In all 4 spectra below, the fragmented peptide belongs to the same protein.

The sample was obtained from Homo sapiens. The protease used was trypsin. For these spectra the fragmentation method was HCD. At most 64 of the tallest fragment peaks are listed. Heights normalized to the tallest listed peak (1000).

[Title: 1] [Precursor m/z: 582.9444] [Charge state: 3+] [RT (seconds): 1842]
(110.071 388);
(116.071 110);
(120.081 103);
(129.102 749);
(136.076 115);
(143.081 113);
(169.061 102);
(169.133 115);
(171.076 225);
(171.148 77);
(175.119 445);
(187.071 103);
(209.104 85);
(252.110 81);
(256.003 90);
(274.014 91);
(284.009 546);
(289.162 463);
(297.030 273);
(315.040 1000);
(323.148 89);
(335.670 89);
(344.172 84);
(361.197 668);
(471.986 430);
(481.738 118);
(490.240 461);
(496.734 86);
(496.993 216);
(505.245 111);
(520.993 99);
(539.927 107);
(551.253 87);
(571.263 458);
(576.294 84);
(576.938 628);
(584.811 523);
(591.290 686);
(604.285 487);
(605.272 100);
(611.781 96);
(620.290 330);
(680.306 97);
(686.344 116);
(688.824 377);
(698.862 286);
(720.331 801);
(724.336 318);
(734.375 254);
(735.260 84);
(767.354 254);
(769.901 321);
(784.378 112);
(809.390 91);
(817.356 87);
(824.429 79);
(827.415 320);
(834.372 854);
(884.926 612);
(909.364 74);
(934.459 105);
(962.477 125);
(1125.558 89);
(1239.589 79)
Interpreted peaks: 175.119 -> y1, 361.197 -> y2, 490.240 -> y3, 591.290 -> y4, 720.331 -> y5, 834.372 -> y6, 962.477 -> y7, 481.738 -> y7++, 620.290 -> y9++, 688.824 -> y10++, 724.336 -> y11++, 809.390 -> y13++, 539.927 -> y13+++, 187.071 -> b2, 344.172 -> y2-NH3, 611.781 -> y9-NH3++, 680.306 -> y10-NH3++, 169.061 -> b2-H2O, 604.285 -> b6-H2O, 605.272 -> b6-NH3, 505.245 -> b9-H2O++, 576.938 -> parent-H2O+++, 209.104 -> int AH, 252.110 -> int HN, 323.148 -> int AHN, 110.071 -> H immonium, 136.076 -> Y immonium
Assignment: EGIAHNYKNETEWR
Reliability: secure, 99%

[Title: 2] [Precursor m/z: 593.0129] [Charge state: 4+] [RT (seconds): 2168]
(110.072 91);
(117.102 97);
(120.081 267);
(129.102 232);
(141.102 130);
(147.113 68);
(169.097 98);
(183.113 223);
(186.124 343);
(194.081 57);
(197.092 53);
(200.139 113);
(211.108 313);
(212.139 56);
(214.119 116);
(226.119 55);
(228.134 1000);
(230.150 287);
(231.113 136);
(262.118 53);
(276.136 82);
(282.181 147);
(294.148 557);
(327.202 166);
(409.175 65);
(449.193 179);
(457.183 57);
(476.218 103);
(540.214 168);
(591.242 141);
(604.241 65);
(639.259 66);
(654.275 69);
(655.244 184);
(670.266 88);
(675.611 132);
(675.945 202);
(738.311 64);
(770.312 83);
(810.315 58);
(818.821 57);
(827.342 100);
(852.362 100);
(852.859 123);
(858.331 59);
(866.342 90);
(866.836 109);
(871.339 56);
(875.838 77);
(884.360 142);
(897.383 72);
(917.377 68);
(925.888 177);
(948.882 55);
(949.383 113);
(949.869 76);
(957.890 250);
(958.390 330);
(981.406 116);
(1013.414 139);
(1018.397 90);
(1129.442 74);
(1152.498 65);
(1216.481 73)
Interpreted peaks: 147.113 -> y1, 294.148 -> y2, 409.175 -> y3, 540.214 -> y4, 655.244 -> y5, 897.383 -> y7, 449.193 -> y7++, 770.312 -> y13++, 827.342 -> y14++, 884.360 -> y15++, 957.890 -> y16++, 228.134 -> b2, 327.202 -> b3, 129.102 -> y1-H2O, 230.150 -> y2-CH4SO, 276.136 -> y2-H2O, 476.218 -> y4-CH4SO, 591.242 -> y5-CH4SO, 1152.498 -> y10-CH4SO, 738.311 -> y13-CH4SO++, 818.821 -> y14-NH3++, 852.362 -> y15-CH4SO++, 875.838 -> y15-NH3++, 925.888 -> y16-CH4SO++, 948.882 -> y16-H2O++, 949.383 -> y16-NH3++, 1013.414 -> y17-NH3++, 211.108 -> b2-NH3, 200.139 -> a2, 186.124 -> int NV-CO, 214.119 -> int NV, 262.118 -> int FN, 457.183 -> int HGFD, 110.072 -> H immonium, 120.081 -> F immonium, 852.859 -> y15-CH4SO++ isotope, 958.390 -> y16++ isotope
Assignment: INVQFNNGEHGFDNKDMDM(ox)K
Reliability: secure, 99%

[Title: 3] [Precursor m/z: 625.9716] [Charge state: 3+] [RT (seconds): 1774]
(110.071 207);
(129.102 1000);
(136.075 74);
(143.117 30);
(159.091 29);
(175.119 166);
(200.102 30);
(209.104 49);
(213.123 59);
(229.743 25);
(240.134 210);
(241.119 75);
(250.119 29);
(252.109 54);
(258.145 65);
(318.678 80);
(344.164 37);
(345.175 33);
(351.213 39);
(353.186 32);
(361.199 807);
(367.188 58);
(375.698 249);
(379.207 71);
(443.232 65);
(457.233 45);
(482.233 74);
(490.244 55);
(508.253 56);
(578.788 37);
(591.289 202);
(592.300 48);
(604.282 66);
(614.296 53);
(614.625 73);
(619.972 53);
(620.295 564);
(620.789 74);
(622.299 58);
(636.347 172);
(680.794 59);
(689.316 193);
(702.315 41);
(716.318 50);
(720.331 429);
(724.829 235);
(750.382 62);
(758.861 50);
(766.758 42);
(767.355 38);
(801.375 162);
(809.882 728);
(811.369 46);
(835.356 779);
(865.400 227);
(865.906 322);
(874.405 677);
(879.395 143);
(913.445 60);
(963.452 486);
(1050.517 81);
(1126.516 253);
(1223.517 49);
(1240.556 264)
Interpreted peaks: 175.119 -> y1, 361.199 -> y2, 490.244 -> y3, 591.289 -> y4, 720.331 -> y5, 835.356 -> y6, 963.452 -> y7, 482.233 -> y7++, 1126.516 -> y8, 1240.556 -> y9, 620.789 -> y9++, 689.316 -> y10++, 724.829 -> y11++, 809.882 -> y13++, 874.405 -> y14++, 258.145 -> b2, 636.347 -> b6, 318.678 -> b6++, 750.382 -> b7, 375.698 -> b7++, 913.445 -> b8, 457.233 -> b8++, 578.788 -> b10++, 702.315 -> y5-H2O, 1223.517 -> y9-NH3, 680.794 -> y10-NH3++, 716.318 -> y11-NH3++, 801.375 -> y13-NH3++, 865.400 -> y14-H2O++, 240.134 -> b2-H2O, 241.119 -> b2-NH3, 367.188 -> b7-NH3++, 619.972 -> parent-H2O+++, 620.295 -> parent-NH3+++, 209.104 -> int AH, 252.109 -> int HN, 379.207 -> int GIAH, 110.071 -> H immonium, 136.075 -> Y immonium, 159.091 -> W immonium, 865.906 -> y14-H2O++ isotope
Assignment: KEGIAHNYKN(deam)ETEWR
Reliability: secure, 99%

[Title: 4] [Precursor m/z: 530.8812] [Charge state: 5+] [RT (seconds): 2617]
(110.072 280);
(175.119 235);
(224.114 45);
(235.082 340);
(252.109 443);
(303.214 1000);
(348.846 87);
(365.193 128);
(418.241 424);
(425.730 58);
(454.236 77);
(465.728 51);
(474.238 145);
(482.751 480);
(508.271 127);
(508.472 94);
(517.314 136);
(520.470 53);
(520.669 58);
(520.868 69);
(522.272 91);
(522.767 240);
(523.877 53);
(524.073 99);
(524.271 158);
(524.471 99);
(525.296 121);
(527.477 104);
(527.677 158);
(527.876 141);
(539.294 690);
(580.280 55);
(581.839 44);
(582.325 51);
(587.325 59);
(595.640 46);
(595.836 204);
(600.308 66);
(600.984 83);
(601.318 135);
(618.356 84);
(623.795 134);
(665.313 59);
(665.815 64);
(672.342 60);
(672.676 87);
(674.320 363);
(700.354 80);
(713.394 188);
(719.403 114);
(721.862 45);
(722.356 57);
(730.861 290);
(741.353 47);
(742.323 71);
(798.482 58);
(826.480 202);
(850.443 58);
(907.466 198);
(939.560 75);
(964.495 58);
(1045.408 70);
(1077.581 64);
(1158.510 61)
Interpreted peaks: 175.119 -> y1, 303.214 -> y2, 418.241 -> y3, 517.314 -> y4, 618.356 -> y5, 719.403 -> y6, 907.466 -> y8, 454.236 -> y8++, 522.767 -> y9++, 348.846 -> y9+++, 580.280 -> y10++, 623.795 -> y11++, 674.320 -> y12++, 730.861 -> y13++, 252.109 -> b2, 365.193 -> b3, 425.730 -> b7++, 964.495 -> b8, 482.751 -> b8++, 1077.581 -> b9, 539.294 -> b9++, 595.836 -> b10++, 600.984 -> b16+++, 665.313 -> y12-H2O++, 721.862 -> y13-H2O++, 235.082 -> b2-NH3, 474.238 -> b8-NH3++, 587.325 -> b10-NH3++, 224.114 -> a2, 527.477 -> parent-NH3^5, 110.072 -> H immonium, 527.677 -> parent-NH3^5 isotope, 527.876 -> parent-NH3^5 2nd isotope, 601.318 -> b16+++ isotope, 665.815 -> y12-H2O++ isotope
Assignment: NHLTDRLNLIITSDHGMTTVDKR
Reliability: secure, 99%

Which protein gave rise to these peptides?
Ectonucleotide pyrophosphatase/phosphodiesterase family member 7 (ENPP7, Q6UWV6).

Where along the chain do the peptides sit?
KEGIAHNYKNETEWR (159-173), EGIAHNYKNETEWR (160-173), NHLTDRLNLIITSDHGMTTVDKR (233-255), INVQFNNGEHGFDNKDMDMK (344-363).

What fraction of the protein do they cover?
The sequence coverage is 58 of 458 residues, equal to 13%.